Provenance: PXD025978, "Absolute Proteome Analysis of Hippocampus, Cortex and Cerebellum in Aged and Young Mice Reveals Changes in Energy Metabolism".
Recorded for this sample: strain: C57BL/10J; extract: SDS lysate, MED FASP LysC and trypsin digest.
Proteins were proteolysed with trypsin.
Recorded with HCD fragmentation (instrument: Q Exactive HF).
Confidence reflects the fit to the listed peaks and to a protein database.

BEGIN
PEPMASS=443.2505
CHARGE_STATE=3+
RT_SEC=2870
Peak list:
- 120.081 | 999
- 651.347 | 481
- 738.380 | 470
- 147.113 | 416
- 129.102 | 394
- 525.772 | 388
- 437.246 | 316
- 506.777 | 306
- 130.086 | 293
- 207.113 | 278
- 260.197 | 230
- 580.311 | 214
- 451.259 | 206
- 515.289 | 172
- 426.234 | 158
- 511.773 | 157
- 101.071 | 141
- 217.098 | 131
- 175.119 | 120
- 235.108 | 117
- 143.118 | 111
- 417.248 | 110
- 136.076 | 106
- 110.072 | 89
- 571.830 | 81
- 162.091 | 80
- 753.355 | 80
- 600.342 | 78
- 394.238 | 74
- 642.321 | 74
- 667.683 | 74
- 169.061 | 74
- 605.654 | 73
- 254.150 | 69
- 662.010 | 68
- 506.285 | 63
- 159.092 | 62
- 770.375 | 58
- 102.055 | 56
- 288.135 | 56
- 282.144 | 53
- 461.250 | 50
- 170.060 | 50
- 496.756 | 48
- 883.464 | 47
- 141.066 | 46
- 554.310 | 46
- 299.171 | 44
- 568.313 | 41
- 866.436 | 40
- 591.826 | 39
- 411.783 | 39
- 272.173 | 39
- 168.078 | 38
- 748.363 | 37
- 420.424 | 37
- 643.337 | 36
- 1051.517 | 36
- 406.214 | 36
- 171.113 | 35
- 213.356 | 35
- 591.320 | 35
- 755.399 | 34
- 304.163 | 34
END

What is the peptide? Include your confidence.
  QGLQNLREEIK - 99%

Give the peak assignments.
a(1) 101.07; imm. E 102.06; y(1)-H2O 129.10; y(1)-NH3 130.09; y(1) 147.11; b(2)-H2O 168.08; b(2)-NH3 169.06; y(2) 260.20; b(3)-NH3 282.14; b(3) 299.17; y(6)²⁺ 394.24; prec-H2O³⁺ 437.25; y(7)²⁺ 451.26; b(8)-H2O²⁺ 461.25; y(8)-H2O²⁺ 506.29; y(8)-NH3²⁺ 506.78; y(8)²⁺ 515.29; b(9)-H2O²⁺ 525.77; y(9)²⁺ 571.83; b(10)²⁺ 591.32; y(10)-NH3²⁺ 591.83; y(10)²⁺ 600.34; b(9)-NH3 1051.52

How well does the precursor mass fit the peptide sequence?
The calculated m/z equals 443.2491; accordingly, the error equals +3.1 ppm.

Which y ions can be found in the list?
y1, y2, y6, y7, y8, y9 and y10.